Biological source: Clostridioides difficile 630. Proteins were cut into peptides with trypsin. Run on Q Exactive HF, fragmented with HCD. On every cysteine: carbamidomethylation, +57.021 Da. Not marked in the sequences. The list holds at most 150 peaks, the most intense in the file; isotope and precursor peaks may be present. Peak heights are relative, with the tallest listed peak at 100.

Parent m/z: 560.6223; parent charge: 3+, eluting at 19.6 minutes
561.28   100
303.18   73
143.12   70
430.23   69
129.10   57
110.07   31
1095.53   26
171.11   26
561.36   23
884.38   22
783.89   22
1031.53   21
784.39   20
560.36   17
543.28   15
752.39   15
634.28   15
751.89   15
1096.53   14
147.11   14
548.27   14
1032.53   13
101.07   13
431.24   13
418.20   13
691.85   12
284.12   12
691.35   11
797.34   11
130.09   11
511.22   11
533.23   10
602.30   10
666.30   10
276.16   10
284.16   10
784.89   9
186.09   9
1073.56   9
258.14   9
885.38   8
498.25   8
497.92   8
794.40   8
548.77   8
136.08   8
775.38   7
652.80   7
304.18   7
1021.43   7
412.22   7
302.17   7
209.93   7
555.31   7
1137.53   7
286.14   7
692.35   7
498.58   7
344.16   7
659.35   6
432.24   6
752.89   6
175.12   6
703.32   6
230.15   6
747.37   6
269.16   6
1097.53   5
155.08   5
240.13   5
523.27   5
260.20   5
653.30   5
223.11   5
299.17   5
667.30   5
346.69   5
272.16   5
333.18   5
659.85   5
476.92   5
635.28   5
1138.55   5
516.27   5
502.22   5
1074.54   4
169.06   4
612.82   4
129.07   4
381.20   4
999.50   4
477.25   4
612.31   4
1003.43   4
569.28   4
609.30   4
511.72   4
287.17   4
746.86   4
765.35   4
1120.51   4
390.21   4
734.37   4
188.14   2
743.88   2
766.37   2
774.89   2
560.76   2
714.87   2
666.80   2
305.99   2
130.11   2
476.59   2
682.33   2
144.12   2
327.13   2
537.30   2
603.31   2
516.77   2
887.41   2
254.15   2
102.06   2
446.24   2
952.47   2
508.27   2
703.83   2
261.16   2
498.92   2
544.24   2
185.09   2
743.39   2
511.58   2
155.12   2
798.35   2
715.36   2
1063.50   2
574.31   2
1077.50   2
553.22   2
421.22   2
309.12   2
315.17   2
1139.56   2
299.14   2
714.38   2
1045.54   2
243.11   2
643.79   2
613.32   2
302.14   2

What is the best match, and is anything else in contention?
IGQGTKPGM[Oxidation]GGHLPGEK (0.99)

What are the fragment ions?
101.07 = imm Q, 102.06 = imm E, 110.07 = imm H, 129.10 = y1-H2O, 130.09 = y1-NH3, 130.11 = y1-H2O M+1, 143.12 = a2, 144.12 = a2 M+1, 147.11 = y1, 171.11 = b2, 243.11 = internal GQG, 258.14 = y2-H2O, 269.16 = internal GTK-H2O, 272.16 = y5^2, 276.16 = y2, 284.12 = internal PGE, 287.17 = internal GTK, 299.17 = b3, 315.17 = y3-H2O, 333.18 = y3, 344.16 = internal GQGT, 412.22 = y4-H2O, 430.23 = y4, 431.24 = y4 M+1, 432.24 = y4 M+2, 516.27 = y11-CH4SO^2, 516.77 = y11-CH4SO^2 M+1, 548.27 = y11^2, 548.77 = y11^2 M+1, 553.22 = internal PGM[Oxidation]GGH, 569.28 = b12^2, 612.31 = y12^2, 612.82 = y12^2 M+1, 613.32 = y12^2 M+2, 659.35 = y14-CH4SO^2, 659.85 = y14-CH4SO^2 M+1, 691.35 = y14^2, 691.85 = y14^2 M+1, 692.35 = y14^2 M+2, 746.86 = y15-NH3^2, 747.37 = y15-NH3^2 M+1, 751.89 = y16-CH4SO^2, 752.39 = y16-CH4SO^2 M+1, 752.89 = y16-CH4SO^2 M+2, 774.89 = y16-H2O^2, 775.38 = y16-NH3^2, 783.89 = y16^2, 784.39 = y16^2 M+1, 784.89 = y16^2 M+2, 1031.53 = y11-CH4SO, 1032.53 = y11-CH4SO M+1, 1095.53 = y11, 1096.53 = y11 M+1, 1097.53 = y11 M+2, 1120.51 = b12-NH3

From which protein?
Oxidative stress glutamate synthase (CD630_08280, Q18A21), residues 231 to 247.

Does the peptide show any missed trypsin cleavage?
Zero missed sites.